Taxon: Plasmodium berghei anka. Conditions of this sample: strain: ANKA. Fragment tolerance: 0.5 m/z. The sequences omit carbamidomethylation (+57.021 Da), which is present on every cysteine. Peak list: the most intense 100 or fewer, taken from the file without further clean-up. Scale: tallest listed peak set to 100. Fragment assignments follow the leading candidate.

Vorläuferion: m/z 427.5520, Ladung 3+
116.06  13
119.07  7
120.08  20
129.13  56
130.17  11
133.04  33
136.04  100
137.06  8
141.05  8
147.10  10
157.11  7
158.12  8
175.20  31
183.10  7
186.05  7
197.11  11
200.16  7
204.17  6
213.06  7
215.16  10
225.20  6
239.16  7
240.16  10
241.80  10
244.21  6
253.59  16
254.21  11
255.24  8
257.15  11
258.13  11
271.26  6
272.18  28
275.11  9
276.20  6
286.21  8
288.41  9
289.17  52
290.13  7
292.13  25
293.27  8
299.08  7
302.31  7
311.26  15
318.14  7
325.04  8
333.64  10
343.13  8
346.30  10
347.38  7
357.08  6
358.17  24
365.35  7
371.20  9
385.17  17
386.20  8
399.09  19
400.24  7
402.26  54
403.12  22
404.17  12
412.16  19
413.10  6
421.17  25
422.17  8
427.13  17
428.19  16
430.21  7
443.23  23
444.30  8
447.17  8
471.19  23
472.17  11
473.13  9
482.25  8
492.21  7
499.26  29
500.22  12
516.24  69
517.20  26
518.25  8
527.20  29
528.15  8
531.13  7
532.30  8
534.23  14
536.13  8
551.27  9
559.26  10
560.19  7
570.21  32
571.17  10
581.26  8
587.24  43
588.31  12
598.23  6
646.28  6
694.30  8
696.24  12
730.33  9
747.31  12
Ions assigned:
m/z 136.04: imm(Y)
m/z 157.11: y(1)-H2O
m/z 175.20: y(1)
m/z 275.11: b(2)-NH3
m/z 289.17: y(2)
m/z 292.13: b(2)
m/z 385.17: y(3)-NH3
m/z 402.26: y(3)
m/z 421.17: b(3)
m/z 422.17: b(3) M+1
m/z 499.26: y(4)-NH3
m/z 500.22: y(4)-NH3 M+1
m/z 516.24: y(4)
m/z 534.23: b(4)
m/z 559.26: y(9)^2+
m/z 587.24: y(5)
m/z 588.31: y(5) M+1
m/z 694.30: b(5)
m/z 747.31: y(6)
Best candidate: YKELCANINR, probability 99%
Molecular formula: C54H89N17O17S
Calculated monoisotopic mass: 1279.6343 Da
Precursor mass error: -0.1 ppm
Share of listed intensity explained: 36%
Backbone bonds with an ion: 9 of 9
Measured neutral mass: 1279.634 Da
Residues the ladder does not order: none